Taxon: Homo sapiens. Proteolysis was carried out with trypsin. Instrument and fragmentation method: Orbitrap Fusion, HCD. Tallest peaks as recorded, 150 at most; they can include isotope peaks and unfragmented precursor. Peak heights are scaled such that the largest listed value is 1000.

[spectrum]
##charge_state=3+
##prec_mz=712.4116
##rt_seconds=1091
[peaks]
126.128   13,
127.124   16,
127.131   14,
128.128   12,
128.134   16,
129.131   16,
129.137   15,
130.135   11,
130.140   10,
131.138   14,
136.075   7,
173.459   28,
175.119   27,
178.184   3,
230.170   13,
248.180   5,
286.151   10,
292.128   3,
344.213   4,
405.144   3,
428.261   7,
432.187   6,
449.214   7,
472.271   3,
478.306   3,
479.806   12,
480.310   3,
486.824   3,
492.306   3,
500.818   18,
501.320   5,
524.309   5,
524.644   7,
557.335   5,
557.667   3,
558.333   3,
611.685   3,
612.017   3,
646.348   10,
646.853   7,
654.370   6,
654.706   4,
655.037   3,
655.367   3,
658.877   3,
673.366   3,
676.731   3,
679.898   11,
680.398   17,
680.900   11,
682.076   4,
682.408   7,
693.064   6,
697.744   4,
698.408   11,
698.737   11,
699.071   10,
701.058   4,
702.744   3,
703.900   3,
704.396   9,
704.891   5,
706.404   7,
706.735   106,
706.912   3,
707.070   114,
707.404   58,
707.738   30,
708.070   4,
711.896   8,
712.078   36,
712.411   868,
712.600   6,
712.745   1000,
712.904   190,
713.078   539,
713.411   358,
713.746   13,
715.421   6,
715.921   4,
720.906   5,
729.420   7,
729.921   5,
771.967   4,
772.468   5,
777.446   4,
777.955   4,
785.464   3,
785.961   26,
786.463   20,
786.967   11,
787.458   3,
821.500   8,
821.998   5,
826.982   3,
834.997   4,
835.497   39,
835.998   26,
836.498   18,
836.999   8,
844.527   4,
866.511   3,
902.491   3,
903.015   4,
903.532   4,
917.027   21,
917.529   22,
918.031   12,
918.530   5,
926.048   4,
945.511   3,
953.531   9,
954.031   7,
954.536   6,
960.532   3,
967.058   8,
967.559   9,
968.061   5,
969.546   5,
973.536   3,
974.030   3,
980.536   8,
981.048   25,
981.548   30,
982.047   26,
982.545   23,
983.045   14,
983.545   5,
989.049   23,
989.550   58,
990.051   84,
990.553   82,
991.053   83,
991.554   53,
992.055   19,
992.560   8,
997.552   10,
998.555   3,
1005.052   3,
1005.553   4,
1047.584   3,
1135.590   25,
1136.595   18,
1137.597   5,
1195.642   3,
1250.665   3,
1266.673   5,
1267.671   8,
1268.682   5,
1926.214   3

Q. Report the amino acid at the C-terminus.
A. R (arginine).

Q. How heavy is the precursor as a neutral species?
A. 2134.213 Da, which is the difference m/z − 1.00728 multiplied by 3.

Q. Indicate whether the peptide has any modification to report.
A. Yes. Present: a TMT 6/10/11-plex tag on the N-terminus, a TMT 6/10/11-plex tag on K1 and carbamidomethylation on C6.

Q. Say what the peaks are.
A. 175.119 y(1) +R, 1135.590 y(9), 646.348 y(10) 2+ +R, 844.527 b(3) +[TMT6plex]-K[TMT6plex]QE, 500.818 b(4) 2+ +R, 729.420 b(8) 2+, 785.961 b(9) 2+ +L, 835.497 b(10) 2+ +V, 917.027 b(11) 2+ +Y, 981.048 b(12) 2+ +Q, 286.151 y(2)-NH3, 449.214 y(3)-NH3, 492.306 b(4)-NH3 2+, 720.906 b(8)-NH3 2+, 777.446 b(9)-NH3 2+, 826.982 b(10)-NH3 2+, 706.404 p-H2O 3+, 706.735 p-NH3 3+, 712.411 p 3+, 292.128 YQ internal, 136.075 imm(Y), 230.170 tag ion, 126.128 reporter, 127.124 reporter, 127.131 reporter, 128.128 reporter, 128.134 reporter, 129.131 reporter, 129.137 reporter, 130.135 reporter, 130.140 reporter, 131.138 reporter, 501.320 b(4) 2+ M+1, 646.853 y(10) 2+ M+1, 707.070 p-NH3 3+ M+1, 707.404 p-NH3 3+ M+2, 707.738 p-NH3 3+ M+3, 712.745 p 3+ M+1, 713.078 p 3+ M+2, 713.411 p 3+ M+3, 729.921 b(8) 2+ M+1, 777.955 b(9)-NH3 2+ M+1, 786.463 b(9) 2+ M+1, 786.967 b(9) 2+ M+2, 835.998 b(10) 2+ M+1, 836.498 b(10) 2+ M+2, 836.999 b(10) 2+ M+3, 917.529 b(11) 2+ M+1, 918.031 b(11) 2+ M+2, 918.530 b(11) 2+ M+3, 981.548 b(12) 2+ M+1, 982.047 b(12) 2+ M+2, 982.545 b(12) 2+ M+3, 1136.595 y(9) M+1, 1137.597 y(9) M+2

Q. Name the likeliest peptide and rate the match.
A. [TMT6plex]-K[TMT6plex]QERPC[Carbamidomethyl]SLLVYQR - 0.99

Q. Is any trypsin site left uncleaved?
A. 1 (after K1).